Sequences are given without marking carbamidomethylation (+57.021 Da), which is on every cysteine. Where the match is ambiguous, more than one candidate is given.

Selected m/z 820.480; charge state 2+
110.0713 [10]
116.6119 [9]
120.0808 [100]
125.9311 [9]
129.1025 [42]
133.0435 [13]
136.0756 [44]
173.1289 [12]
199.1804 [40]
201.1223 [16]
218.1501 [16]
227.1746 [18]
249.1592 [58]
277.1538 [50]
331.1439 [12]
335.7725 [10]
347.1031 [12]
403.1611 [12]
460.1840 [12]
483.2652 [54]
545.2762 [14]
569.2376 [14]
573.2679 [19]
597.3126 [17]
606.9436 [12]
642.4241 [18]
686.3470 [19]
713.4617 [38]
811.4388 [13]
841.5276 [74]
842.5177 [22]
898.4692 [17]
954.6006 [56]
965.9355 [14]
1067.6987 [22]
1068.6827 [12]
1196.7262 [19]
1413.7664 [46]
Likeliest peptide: ILGCELIQAAGILLR [0.99]
Elemental formula: C73H130N20O20S
Calculated mass: 1638.9491 Da
Matched intensity: 42%
Labelled peaks:
y(6)+	642.42
y(7)+	713.46
y(8)+	841.53
y(9)+	954.60
y(10)+	1067.70
y(11)+	1196.73
y(13)+	1413.77
b(2)+	227.17
b(5)+	573.27
b(6)+	686.35
a(2)+	199.18
int. LGC	331.14
int. CEL	403.16
int. LGCE	460.18
imm(C(cam))	133.04

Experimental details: Species: Mus musculus. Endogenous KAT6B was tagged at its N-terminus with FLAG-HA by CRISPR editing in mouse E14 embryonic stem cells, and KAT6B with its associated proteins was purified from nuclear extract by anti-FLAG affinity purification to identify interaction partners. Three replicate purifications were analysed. The sample: strain: E14 embryonic stem cells; material: nuclear extract; genotype: endogenous N-terminal FLAG-HA-tagged Kat6b; treatment: FLAG affinity purification, bait KAT6B; extract: anti-FLAG pull-down eluate, in-gel trypsin digest. The protein sample was treated with trypsin for digestion. Measured on Orbitrap Fusion Lumos (HCD).